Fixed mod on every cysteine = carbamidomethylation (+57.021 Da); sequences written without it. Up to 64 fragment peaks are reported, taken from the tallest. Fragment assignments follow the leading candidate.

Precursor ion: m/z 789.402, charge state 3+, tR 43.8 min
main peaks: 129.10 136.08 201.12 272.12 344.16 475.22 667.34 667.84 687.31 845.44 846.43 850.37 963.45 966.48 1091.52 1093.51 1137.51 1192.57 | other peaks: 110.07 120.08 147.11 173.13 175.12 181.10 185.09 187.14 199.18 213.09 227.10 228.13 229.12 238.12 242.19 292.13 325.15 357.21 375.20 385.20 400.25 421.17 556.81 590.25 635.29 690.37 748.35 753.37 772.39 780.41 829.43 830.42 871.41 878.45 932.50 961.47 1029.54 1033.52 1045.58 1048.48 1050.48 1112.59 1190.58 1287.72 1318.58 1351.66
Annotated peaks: 175.12 y1, 475.22 y5, 238.12 y5^2+, 590.25 y6, 687.31 y7, 344.16 y7^2+, 850.37 y8, 963.45 y9, 1050.48 y10, 1137.51 y11, 242.19 b2, 1029.54 b9, 1112.59 b10-H2O, 556.81 b10-H2O^2+, 966.48 b18-NH3^2+, 136.08 immonium Y
Proposed sequence: LKPDTPYTITVSSLYPDGEGGR - 0.90
Modifications: none
Elemental formula: C105H164N26O36
Monoisotopic mass: 2365.1802 Da
Backbone bonds with an ion: 10 of 21
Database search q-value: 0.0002
Source protein: Collagen alpha-1(XII) chain (COL12A1, F1N401)
Position in protein: 1815-1836
Protein's organism: Bos taurus
Precursor neutral mass: 2365.184 Da

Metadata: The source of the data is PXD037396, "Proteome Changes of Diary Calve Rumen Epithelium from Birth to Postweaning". Sample origin: Bos taurus. The proteins were cleaved with trypsin. Spectra were recorded on Q Exactive HF using HCD fragmentation.